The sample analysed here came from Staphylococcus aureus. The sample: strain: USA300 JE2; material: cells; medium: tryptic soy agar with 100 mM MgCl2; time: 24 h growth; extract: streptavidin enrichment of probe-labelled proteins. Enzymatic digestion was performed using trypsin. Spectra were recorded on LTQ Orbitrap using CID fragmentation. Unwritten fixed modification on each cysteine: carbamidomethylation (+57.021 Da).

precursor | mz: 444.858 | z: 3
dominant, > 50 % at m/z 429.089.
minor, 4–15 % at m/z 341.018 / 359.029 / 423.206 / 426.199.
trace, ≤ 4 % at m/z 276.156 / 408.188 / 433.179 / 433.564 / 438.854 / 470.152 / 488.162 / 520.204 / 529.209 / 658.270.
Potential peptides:
#1 QDEDYKYDEK: 60%
Precursor neutral mass: 1331.552 Da
Marked peaks:
  276.156 y2 +EK
  423.206 y6^2
  488.162 b4
  529.209 b8^2
  470.152 b4-H2O
  520.204 b8-H2O^2
  438.854 precursor-H2O^3